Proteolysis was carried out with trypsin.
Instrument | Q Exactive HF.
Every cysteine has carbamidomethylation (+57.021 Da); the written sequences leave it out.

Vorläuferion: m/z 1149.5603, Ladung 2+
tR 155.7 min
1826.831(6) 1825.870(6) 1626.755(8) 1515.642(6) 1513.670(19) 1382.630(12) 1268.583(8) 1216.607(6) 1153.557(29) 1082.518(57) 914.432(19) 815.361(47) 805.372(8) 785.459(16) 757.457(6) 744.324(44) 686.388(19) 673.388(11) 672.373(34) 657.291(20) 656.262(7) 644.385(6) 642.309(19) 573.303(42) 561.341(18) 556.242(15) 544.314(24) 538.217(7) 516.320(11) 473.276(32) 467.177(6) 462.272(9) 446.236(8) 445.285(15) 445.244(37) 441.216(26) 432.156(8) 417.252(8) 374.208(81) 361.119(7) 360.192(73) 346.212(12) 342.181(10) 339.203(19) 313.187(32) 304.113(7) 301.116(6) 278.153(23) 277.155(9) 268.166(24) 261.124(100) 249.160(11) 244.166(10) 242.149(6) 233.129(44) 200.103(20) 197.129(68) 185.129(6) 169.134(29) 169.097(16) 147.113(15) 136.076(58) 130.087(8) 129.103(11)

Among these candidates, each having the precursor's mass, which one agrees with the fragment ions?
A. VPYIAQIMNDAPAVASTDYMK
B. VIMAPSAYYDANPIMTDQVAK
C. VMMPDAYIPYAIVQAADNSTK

A = VPYIAQIMNDAPAVASTDYMK. b and y ions matched in the spectrum: 21 for A, 2 for B and 1 for C.

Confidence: almost certain, 99%
Interpreted peaks: y2-NH3 261.12, internal PYI 374.21, b3 360.19, b2 197.13, imm Y 136.08, y10 1082.52, y7 815.36, y6 744.32, internal PYIAQ 573.30, internal PYIA 445.24, b6 672.37, b4 473.28, internal IAQ 313.19, a2 169.13, y11 1153.56, y3 441.22, internal PAV 268.17, b5 544.31, y2 278.15, internal AQ 200.10, y5 657.29, y8 914.43, internal APAV 339.20, y14 1513.67, internal PYIAQI 686.39, internal AP 169.10, b7 785.46, y4 556.24, y1 147.11, a4 445.29, y13 1382.63, internal YI-CO 249.16, y1-H2O 129.10, a5 516.32, b3-H2O 342.18, internal YI 277.16, y12 1268.58, y1-NH3 130.09, internal MNDA 432.16, y15 1626.76, y15-NH3²⁺ 805.37, internal MND 361.12, internal STD 304.11, internal STDY 467.18, internal NDA 301.12, internal IA 185.13, a7 757.46, internal QI 242.15, b11 1216.61